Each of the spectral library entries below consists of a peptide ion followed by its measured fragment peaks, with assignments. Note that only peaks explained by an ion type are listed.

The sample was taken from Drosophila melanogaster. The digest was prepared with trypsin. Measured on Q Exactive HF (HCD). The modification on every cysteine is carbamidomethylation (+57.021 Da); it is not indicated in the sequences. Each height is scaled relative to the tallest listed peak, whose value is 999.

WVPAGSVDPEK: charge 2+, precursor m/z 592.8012
129.102 58 y1-H2O
130.087 49 y1-NH3
147.113 158 y1
159.092 159 immonium W
216.099 104 internal-AGS
226.119 319 internal-PAG
258.161 999 a2
286.155 189 b2
373.208 797 y3
450.227 415 y9 2+
488.236 139 y4
527.247 525 internal-PAGSVD
731.358 423 y7
802.393 343 y8
899.446 917 y9
Estimated confidence: almost certain

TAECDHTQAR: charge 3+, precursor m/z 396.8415
84.045 139 immonium E-H2O
101.072 44 immonium Q
102.056 65 immonium E
110.072 232 immonium H
112.088 86 immonium R-NH3
145.098 151 a2
158.093 65 y1-NH3
173.092 79 b2
175.120 999 y1
246.157 22 y2
297.659 44 y5-H2O 2+
306.666 40 y5 2+
435.189 25 y7-H2O 2+
475.263 83 y4
499.715 86 y8-H2O 2+
544.235 25 y9 2+
612.328 24 y5
727.346 41 y6
Estimated confidence: almost certain

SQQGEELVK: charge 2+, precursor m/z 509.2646
72.082 278 immonium V
84.045 217 immonium E-H2O
84.081 437 immonium K-NH3
86.097 312 immonium L/I
101.071 177 immonium Q
102.056 117 immonium E
129.102 520 y1-H2O
130.087 363 y1-NH3
147.113 999 y1
199.071 215 b2-NH3
216.098 292 b2
246.183 94 y2
674.377 195 y6
785.406 182 y7-NH3
802.435 143 y7
Estimated confidence: almost certain

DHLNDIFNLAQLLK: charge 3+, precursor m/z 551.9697
120.081 999 immonium F
129.102 56 y1-H2O
130.086 51 y1-NH3
147.113 191 y1
200.104 77 internal-AQ
225.096 47 a2
251.151 68 internal-HL
253.092 310 b2
260.197 89 y2
262.118 66 internal-FN
313.187 191 internal-LAQ
366.178 189 b3
373.284 78 y3
480.221 173 b4
572.377 329 y5
577.237 98 b5-H2O
595.248 910 b5
680.334 60 a6
685.456 81 y6
691.311 55 b6-NH3
708.333 429 b6
782.492 52 y7-NH3
799.501 194 y7
855.415 59 b7
946.583 75 y8
969.429 52 b8
Estimated confidence: almost certain

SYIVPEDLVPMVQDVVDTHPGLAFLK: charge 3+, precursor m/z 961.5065
199.108 49 internal-PE-CO
213.161 27 internal-IV
223.108 528 a2
227.102 103 internal-PE
251.103 999 b2
342.129 488 internal-PED
364.187 826 b3
455.214 632 internal-PEDL
463.261 42 b4
478.296 32 y4
554.283 356 internal-PEDLV
571.254 54 internal-PMVQD
670.319 35 internal-PMVQDV
745.461 291 y7
882.507 39 y8
933.996 561 y17 2+
983.560 236 y9
1098.594 155 y10
1197.653 147 y11
1210.630 87 y22 2+
1296.713 125 y12
1411.762 92 y13
1522.797 33 y14-NH3
1539.818 56 y14
1849.930 44 y17-NH3
1866.991 749 y17
Estimated confidence: almost certain

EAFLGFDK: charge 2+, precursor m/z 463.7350
84.045 75 immonium E-H2O
84.082 124 immonium K-NH3
86.097 936 immonium L/I
102.055 42 a1
120.081 999 immonium F
129.103 223 y1-H2O
130.087 158 y1-NH3
147.113 258 y1
173.092 181 a2
183.077 86 b2-H2O
201.087 39 b2
233.165 180 internal-FL-CO
244.131 40 y2-H2O
261.160 74 internal-FL
262.140 289 y2
330.143 24 b3-H2O
409.206 42 y3
466.230 636 y4
579.316 216 y5
726.384 79 y6
797.421 26 y7
Estimated confidence: almost certain